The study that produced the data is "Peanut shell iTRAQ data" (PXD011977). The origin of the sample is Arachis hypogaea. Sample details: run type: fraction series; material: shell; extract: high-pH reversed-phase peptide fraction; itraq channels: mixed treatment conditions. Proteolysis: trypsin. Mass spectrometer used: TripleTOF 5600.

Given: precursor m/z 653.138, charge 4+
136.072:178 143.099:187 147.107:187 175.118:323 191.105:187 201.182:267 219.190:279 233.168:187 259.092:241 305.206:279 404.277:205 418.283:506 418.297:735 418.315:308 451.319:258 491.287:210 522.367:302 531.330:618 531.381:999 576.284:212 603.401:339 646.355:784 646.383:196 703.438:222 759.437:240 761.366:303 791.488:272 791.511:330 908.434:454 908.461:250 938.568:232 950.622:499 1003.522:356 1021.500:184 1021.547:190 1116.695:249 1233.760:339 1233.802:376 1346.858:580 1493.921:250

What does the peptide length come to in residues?
18 residues in total.

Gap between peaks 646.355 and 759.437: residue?
Subtraction gives 113.082, which matches the residue mass of leucine or isoleucine (L/I) (113.084).

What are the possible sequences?
[iTRAQ8plex]-VNK[iTRAQ8plex]PSVIFIDEIDALATR - high

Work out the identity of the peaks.
175.118 y1, 531.330 y5, 646.355 y6, 759.437 y7, 1003.522 y9, 404.277 b1, 950.622 b3, 1233.760 b6, 1346.858 b7, 1493.921 b8, 1116.695 b5-H2O